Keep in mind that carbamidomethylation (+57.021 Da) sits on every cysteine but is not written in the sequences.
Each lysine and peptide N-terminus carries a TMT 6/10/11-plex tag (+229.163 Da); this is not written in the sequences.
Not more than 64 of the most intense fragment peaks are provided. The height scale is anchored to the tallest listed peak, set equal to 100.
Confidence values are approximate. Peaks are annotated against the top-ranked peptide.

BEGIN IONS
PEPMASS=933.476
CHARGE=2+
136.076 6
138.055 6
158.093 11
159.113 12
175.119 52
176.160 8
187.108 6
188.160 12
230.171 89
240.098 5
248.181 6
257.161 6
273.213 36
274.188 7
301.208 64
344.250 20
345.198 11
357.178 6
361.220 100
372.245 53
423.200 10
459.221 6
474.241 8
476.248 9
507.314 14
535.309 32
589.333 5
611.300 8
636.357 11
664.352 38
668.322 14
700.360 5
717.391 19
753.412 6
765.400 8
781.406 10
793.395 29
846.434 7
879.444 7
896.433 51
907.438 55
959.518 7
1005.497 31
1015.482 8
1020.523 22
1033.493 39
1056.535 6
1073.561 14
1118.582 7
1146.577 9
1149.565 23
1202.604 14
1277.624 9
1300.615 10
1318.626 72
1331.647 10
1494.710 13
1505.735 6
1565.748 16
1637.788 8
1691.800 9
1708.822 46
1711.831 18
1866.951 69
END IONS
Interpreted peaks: imm. Y = 136.076 | y(1)-NH3 = 158.093 | SV-CO internal = 159.113 | y(1) = 175.119 | SV internal = 187.108 | cleaved tag = 230.171 | y(2)-NH3 = 257.161 | a(1) = 273.213 | y(2) = 274.188 | b(1) = 301.208 | a(2) = 344.250 | ENL internal = 357.178 | y(3) = 361.220 | b(2) = 372.245 | y(4)-NH3 = 459.221 | y(4) = 476.248 | a(3) = 507.314 | b(3) = 535.309 | y(5) = 589.333 | a(4) = 636.357 | b(4) = 664.352 | y(6)-NH3 = 700.360 | y(6) = 717.391 | a(5) = 765.400 | b(5) = 793.395 | y(7) = 846.434 | a(6) = 879.444 | b(6) = 907.438 | y(8) = 959.518 | b(7) = 1020.523 | y(9)-NH3 = 1056.535 | y(9) = 1073.561 | b(8) = 1149.565 | y(10) = 1202.604 | b(9) = 1277.624 | y(11) = 1331.647 | y(12) = 1494.710 | b(11) = 1505.735 | y(13) = 1565.748
Possible peptides:
1. AAYEENLEQLDSVR [secure, 99%]
PTMs: only the fixed ones
Molecular formula: C77[13C]4H129N20[15N]O29
Calculated monoisotopic mass: 1864.9370 Da
Order not shown by the fragments: none

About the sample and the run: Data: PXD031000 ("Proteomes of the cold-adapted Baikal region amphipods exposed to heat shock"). Sample conditions: organism: Eulimnogammarus verrucosus; material: whole body; mixed conditions: heat shock (24.6 °C, 24 h), control 6 °C before and after exposition, pooled reference. The digestion used trypsin. The measurements were made on Q Exactive. Fragments with a clear isotope pattern were recalculated as singly charged ions.